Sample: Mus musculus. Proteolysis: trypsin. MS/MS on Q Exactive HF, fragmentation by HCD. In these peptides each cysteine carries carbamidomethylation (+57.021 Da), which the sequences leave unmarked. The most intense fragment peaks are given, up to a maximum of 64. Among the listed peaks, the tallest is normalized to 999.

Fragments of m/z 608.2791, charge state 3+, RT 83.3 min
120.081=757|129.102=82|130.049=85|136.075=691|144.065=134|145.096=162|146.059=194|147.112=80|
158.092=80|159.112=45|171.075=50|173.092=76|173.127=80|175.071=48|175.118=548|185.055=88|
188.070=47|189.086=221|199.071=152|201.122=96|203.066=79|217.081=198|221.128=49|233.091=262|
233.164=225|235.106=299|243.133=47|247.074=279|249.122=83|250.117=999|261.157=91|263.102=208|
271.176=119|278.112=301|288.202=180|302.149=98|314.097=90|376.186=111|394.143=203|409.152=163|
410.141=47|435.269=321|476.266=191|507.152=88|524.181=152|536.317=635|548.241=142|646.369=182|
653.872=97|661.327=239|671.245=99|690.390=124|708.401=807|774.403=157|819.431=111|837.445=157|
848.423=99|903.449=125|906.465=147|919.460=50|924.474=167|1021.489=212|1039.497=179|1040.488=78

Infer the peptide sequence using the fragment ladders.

Neutral mass 1821.815 Da (precursor m/z 608.2791, 3+).

Reading from the C-terminal end, the y series starts at water plus a proton (19.018):
y1 175.118: +156.100 = R
y2 288.202: +113.084 = L/I
y3 435.269: +147.067 = F
y4 536.317: +101.048 = T
y6 708.401: +172.084 = a gap, perhaps A + T
y7 837.445: +129.044 = E
y8 924.474: +87.029 = S
y9 1039.497: +115.023 = D
Taking the last y ion from MH+ leaves 783.33 = residues left unassigned

Reading from the N-terminal end, the b series starts at a proton (1.007):
b2 278.112: +277.105 = a gap, perhaps N + Y
b3 409.152: +131.040 = M
b4 524.181: +115.029 = D
b5 671.245: +147.064 = F

Between the cleavages of b 671.245 and y 1039.497, by the precursor mass: 113.09 = L/I

Putting the steps together: (277.105 Da)MDFLDSE(172.084 Da)TFLR. This is not a full sequence. L is written for L/I.

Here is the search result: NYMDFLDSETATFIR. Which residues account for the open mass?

The gap of 277.105 is NY, calculated 277.106.
The gap of 172.084 is TA, calculated 172.085.
Its calculated mass is 1821.824 Da, and the precursor gives 1821.815.

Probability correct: 0.99
Peak labels:
175.118	y1
288.202	y2
435.269	y3
536.317	y4
708.401	y6
837.445	y7
924.474	y8
1039.497	y9
278.112	b2
409.152	b3
524.181	b4
671.245	b5
158.092	y1-NH3
271.176	y2-NH3
690.390	y6-H2O
819.431	y7-H2O
906.465	y8-H2O
1021.489	y9-H2O
507.152	b4-NH3
250.117	a2
145.096	int TA-CO
173.092	int TA
175.071	int DS-CO
185.055	int DS-H2O
189.086	int SE-CO
199.071	int SE-H2O
203.066	int DS
217.081	int SE
221.128	int TF-CO
233.164	int FL-CO
235.106	int DF-CO
247.074	int MD
249.122	int TF
261.157	int FL
263.102	int DF
376.186	int DFL
394.143	int MDF
120.081	imm(F)
136.075	imm(Y)